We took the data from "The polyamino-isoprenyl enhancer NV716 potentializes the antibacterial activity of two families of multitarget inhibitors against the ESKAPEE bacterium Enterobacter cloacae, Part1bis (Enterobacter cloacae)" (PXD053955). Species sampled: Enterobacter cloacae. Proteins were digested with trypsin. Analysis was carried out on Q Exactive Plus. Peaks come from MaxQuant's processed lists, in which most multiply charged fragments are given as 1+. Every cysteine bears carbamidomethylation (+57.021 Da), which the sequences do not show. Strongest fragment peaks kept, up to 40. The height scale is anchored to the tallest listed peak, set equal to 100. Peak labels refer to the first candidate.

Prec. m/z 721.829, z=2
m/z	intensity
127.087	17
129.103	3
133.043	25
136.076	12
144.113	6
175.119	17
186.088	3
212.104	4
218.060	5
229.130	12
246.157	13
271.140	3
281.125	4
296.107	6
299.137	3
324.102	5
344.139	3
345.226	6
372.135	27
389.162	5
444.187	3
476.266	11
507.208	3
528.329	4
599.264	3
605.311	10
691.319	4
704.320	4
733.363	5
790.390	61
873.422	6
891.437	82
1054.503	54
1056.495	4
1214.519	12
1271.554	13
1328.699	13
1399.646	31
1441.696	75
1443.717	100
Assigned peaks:
175.119 y1
246.157 y2
345.226 y3
476.266 y4
605.311 y5
733.363 y6
790.390 y7
891.437 y8
1054.503 y9
1271.554 y11
229.130 b2
389.162 b3
599.264 b10²⁺
873.422 y8-H2O
212.104 b2-NH3
372.135 b3-NH3
144.113 a1
186.088 internal-GQ
218.060 internal-GC
296.107 internal-CY-CO
324.102 internal-CY
133.043 immonium C(cam)
136.076 immonium Y
Ranking:
1. K[Carbamyl]GCYTGQEMVAR (confidence 75%)
2. [Carbamyl]-KGCYTGQEMVAR (confidence 10%)
Measured neutral mass: 1441.643 Da